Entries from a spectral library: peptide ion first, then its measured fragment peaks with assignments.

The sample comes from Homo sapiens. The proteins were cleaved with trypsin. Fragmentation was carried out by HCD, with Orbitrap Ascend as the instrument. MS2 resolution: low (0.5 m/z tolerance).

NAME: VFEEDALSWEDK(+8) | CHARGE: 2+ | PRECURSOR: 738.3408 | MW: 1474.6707
|mz|abundance|label|
|---:|---:|---:|
|1100.5|100|y9|
|219.1|92|a2|
|1229.6|74|y10|
|971.5|73|y8|
|1213.6|61||
|672.3|56|y5|
|856.5|46|y7|
|585.3|39|y4|
|247.1|38|b2|
|136.1|38||
|235.0|37||
|842.5|37||
|720.5|34||
|272.2|31||
|785.5|28|y6|
|399.2|27|y3|
|263.1|26||
|584.3|25||
|569.9|25||
|686.0|23||
|771.5|22||
|381.1|22||
|427.1|21||
|1082.6|20||
|892.6|17||
|400.2|16||
|471.3|16||
|625.5|16||
|316.1|15||
|1027.5|15||
|423.1|15||
|1211.6|15||
|624.6|15||
|879.5|14||
|631.3|14||
|243.0|14||
|1230.7|14|y10 13C|
|564.3|14||
|554.4|13||
|387.1|13||
|658.4|13||
|732.0|13||
|881.4|13||
|350.1|12||
|341.1|12||
|602.4|12||
|475.3|12||
|137.0|12||
|533.3|12||
|499.4|12||
|518.3|12||
|229.1|12|b2-H2O|
|230.2|12||
|630.3|11||
|505.4|11|b4|
|277.0|11||
|339.2|11||
|1135.4|11||
|155.1|11|y1|
|312.2|11||
|159.2|11|immonium W|
|245.1|11||
|1136.5|11||
|884.6|10||
END
Confidence in the match: 99%

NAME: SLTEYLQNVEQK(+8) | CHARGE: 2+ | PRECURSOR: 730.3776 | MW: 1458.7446
|mz|abundance|label|
|---:|---:|---:|
|173.1|100|a2|
|1029.6|83|y8|
|866.5|65|y7|
|394.1|52||
|753.5|47|y6|
|1259.7|46|y10|
|625.4|38|y5|
|201.1|36|b2|
|231.0|33||
|736.4|32|y6-NH3|
|1158.6|27|y9|
|284.2|27|b3-H2O|
|302.2|23|b3|
|1160.6|23|b10-NH3|
|1013.6|23||
|412.2|23|y3|
|735.5|20||
|511.4|20|y4|
|137.1|20|y1-H2O|
|576.3|20|b5-H2O|
|413.2|19||
|265.1|19|y2-H2O|
|671.4|19||
|203.0|18||
|283.1|18|y2|
|885.6|16||
|155.1|16|y1|
|721.5|16|parent-H2O++|
|141.1|15||
|737.2|15|y6-NH3 13C|
|136.1|15|immonium Y|
|395.2|14||
|608.4|14||
|584.3|13||
|249.1|13||
|215.1|13||
|185.1|12||
|272.1|12||
|385.2|12||
|594.3|12|b5|
|957.5|11||
|266.1|11||
|849.5|11|y7-NH3|
|712.5|11||
|784.6|10||
|247.1|10||
|230.2|10||
|187.1|10||
|519.1|10||
|1346.7|10||
|315.1|10||
|558.2|9||
|258.1|9||
|213.0|9||
|618.3|9||
|377.2|9|y6++|
|243.1|9||
|381.2|9||
|848.5|9|y7-H2O|
|197.1|9||
|471.2|9||
|200.1|9||
|429.3|9||
|454.2|9||
END
Confidence in the match: 99%

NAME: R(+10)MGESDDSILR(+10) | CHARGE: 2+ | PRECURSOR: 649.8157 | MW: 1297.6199
|mz|abundance|label|
|---:|---:|---:|
|640.9|100|parent-H2O++|
|498.3|53|y4|
|801.3|50|b7|
|613.4|40|y5|
|1004.6|35||
|185.1|32|y1|
|1001.5|30|y9|
|1114.5|24|b10|
|1132.5|24|y10|
|686.3|23|b6|
|888.4|20|b8|
|1086.6|19||
|1015.6|19||
|129.0|18||
|484.2|16|b4|
|627.2|16||
|143.1|15||
|857.5|13||
|958.5|13||
|815.5|12|y7|
|632.1|12||
|870.3|11|b8-H2O|
|1142.6|11||
|570.6|11||
|256.2|11||
|137.1|11||
|280.0|10||
|783.3|10|b7-H2O|
|167.1|9|y1-H2O|
|252.1|9||
|295.2|9||
|973.4|9||
|1028.6|9||
|729.4|8||
|206.1|8||
|983.4|8||
|728.4|7|y6|
|298.1|7||
|618.3|7||
|571.9|7||
|668.3|7|b6-H2O|
|955.5|6||
|1029.4|6||
|701.4|6||
|856.6|6||
|372.1|6||
|687.3|6|b6 13C|
|1003.6|6||
|642.5|5||
|871.4|5||
|415.1|5||
|555.3|5||
|614.3|5|y5 13C|
|885.5|5||
|742.4|5||
|186.0|5||
|553.4|5|b5-H2O|
|814.5|5||
|527.4|5||
|1005.6|5||
|466.1|4|b4-H2O|
|456.4|4|a4|
|986.5|4||
|727.5|4||
END
Confidence in the match: 99%

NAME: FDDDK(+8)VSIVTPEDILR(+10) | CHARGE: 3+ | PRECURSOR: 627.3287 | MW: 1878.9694
|mz|abundance|label|
|---:|---:|---:|
|752.5|100|y6|
|376.8|64|y6++|
|767.5|43||
|849.5|40||
|527.2|39||
|853.5|38|y7|
|655.4|34|y5|
|185.1|31|y1|
|411.2|29|y3|
|850.5|29||
|476.3|27||
|526.4|27|y4|
|475.3|26||
|227.1|26||
|652.4|25||
|412.1|22||
|792.8|22||
|928.4|22|b8|
|528.2|21||
|815.4|21|b7|
|1026.5|21||
|508.3|21||
|952.6|20|y8|
|201.1|20||
|540.3|20||
|574.5|20||
|621.2|19||
|179.0|18||
|842.5|18||
|695.4|18||
|753.4|17|y6 13C|
|896.7|17||
|283.1|17||
|284.2|17||
|721.4|16||
|413.1|16||
|722.4|16||
|199.2|16||
|277.1|16||
|880.4|16||
|529.1|15||
|653.3|15||
|427.3|15|y7++|
|250.1|15||
|228.1|15||
|395.1|15||
|898.7|14||
|200.1|14||
|768.4|14||
|605.3|14||
|258.1|14||
|895.5|14||
|728.4|13|b6|
|566.3|13||
|751.5|13||
|694.4|13|y12++|
|603.5|13||
|809.5|13|y14++|
|493.1|13|b4|
|525.4|13||
|914.0|13||
|575.3|12||
|910.5|12||
|1024.6|12||
END
Confidence in the match: 99%